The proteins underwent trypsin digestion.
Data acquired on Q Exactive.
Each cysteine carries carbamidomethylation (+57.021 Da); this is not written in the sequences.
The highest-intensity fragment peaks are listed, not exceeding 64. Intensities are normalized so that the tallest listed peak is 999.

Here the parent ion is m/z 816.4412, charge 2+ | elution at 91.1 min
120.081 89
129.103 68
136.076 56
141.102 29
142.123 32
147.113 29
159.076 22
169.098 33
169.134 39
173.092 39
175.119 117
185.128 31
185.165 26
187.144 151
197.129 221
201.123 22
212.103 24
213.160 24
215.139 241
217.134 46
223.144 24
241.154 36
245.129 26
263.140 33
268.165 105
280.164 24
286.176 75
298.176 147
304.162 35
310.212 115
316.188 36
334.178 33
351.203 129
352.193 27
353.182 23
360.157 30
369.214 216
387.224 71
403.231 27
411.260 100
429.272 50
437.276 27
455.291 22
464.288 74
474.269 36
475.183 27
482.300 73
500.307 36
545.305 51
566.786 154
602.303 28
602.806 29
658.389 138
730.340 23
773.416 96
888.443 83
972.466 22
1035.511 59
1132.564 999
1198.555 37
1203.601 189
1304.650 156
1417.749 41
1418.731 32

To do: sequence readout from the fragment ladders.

The neutral mass is 1630.868 Da for the 2+ precursor at m/z 816.4412.

y fragments, read from the C-terminus, starting with one water and one proton (19.018):
y1 175.119: +156.101 = R
y2 304.162: +129.043 = E
y3 403.231: +99.069 = V
y4 474.269: +71.038 = A
y5 545.305: +71.036 = A
y6 658.389: +113.084 = L/I
y7 773.416: +115.027 = D
y8 888.443: +115.027 = tentatively D
y9 1035.511: +147.068 = F
y10 1132.564: +97.053 = P
y11 1203.601: +71.037 = A
y12 1304.650: +101.049 = T
Step from the last y ion to MH+: 327.23 = a stretch that the mass alone does not identify

b ladder, read from the N-terminal end, beginning with a proton (1.007):
b2 215.139: +214.132 = a gap that fits L/I + T (order open)
b4 429.272: +214.133 = a gap that fits L/I + T (order open)
b5 500.307: +71.035 = A

From b 215.139, y 1304.650 and the neutral mass: 113.09 = L/I

So far the sequence reads [214.132 Da]LTAPF[115.027 Da]DLAAVER, with masses in place of the unread parts. Mass does not tell L from I, so L stands for either.

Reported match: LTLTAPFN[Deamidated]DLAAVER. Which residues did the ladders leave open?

LT accounts for the 214.132 gap (calc. 214.132).
N[Deamidated] accounts for the 115.027 gap (calc. 115.027).
Whole peptide: calculated 1630.857 Da, measured 1630.868.

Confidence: probable
Fragment annotation: y1 +R 175.119, y2 +E 304.162, y3 +V 403.231, y4 +A 474.269, y5 +A 545.305, y6 +L 658.389, y7 +D 773.416, y8 +N[Deamidated] 888.443, y9 +F 1035.511, y10 +P 1132.564, y10^2 566.786, y11 +A 1203.601, y11^2 602.303, y12 +T 1304.650, b2 +LT 215.139, b4 +LT 429.272, b5 +A 500.307, b2-H2O 197.129, b3-H2O 310.212, b4-H2O 411.260, b5-H2O 482.300, a2 187.144, internal-AP-CO 141.102, internal-AP 169.098, internal-TA 173.092, internal-LA 185.128, internal-PF-CO 217.134, internal-PF 245.129, internal-LTA-H2O 268.165, internal-LTA 286.176, internal-TLT-H2O 298.176, internal-TLT 316.188, internal-PFN[Deamidated] 360.157, internal-TLTA 387.224, internal-PFN[Deamidated]D 475.183, immonium F 120.081, y11^2 isotope 602.806